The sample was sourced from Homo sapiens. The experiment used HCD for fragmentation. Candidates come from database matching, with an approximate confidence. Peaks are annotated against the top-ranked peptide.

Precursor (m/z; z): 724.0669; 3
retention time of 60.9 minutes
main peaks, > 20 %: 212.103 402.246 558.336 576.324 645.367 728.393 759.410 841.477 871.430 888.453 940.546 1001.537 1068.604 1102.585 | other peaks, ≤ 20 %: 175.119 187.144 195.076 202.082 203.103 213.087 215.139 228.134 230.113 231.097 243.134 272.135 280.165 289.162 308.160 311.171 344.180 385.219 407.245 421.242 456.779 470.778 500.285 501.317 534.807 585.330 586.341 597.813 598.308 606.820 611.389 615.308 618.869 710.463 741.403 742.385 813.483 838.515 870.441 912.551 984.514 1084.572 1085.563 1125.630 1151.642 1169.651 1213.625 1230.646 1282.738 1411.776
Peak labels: 175.119 = y1 | 289.162 = y2 | 402.246 = y3 | 501.317 = y4 | 558.336 = y5 | 645.367 = y6 | 759.410 = y7 | 888.453 = y8 | 1001.537 = y9 | 1102.585 = y10 | 1230.646 = y11 | 231.097 = b2 | 344.180 = b3 | 500.285 = b4 | 615.308 = b5 | 308.160 = b5++ | 728.393 = b6 | 841.477 = b7 | 421.242 = b7++ | 940.546 = b8 | 470.778 = b8++ | 1068.604 = b9 | 534.807 = b9++ | 1169.651 = b10 | 585.330 = b10++ | 1282.738 = b11 | 1411.776 = b12 | 272.135 = y2-NH3 | 385.219 = y3-NH3 | 741.403 = y7-H2O | 742.385 = y7-NH3 | 870.441 = y8-H2O | 871.430 = y8-NH3 | 984.514 = y9-NH3 | 1084.572 = y10-H2O | 1085.563 = y10-NH3 | 1213.625 = y11-NH3 | 606.820 = y11-H2O++ | 213.087 = b2-H2O | 1151.642 = b10-H2O | 576.324 = b10-H2O++ | 203.103 = a2 | 813.483 = a7 | 912.551 = a8 | 187.144 = internal TL-CO | 202.082 = internal NS | 212.103 = internal QT-H2O | 215.139 = internal TL | 228.134 = internal VQ | 230.113 = internal QT | 243.134 = internal EL
Rank 1: TELRDLLVQTLENSGVLNR - 99%
Modified residues: none
Chemical formula: C92H160N28O32
Monoisotopic mass: 2169.1753 Da
Bonds covered: 17 of 18
From protein: Centrosomal protein 43 (CEP43, O95684)
Taxon: Homo sapiens
Observed mass: 2169.179 Da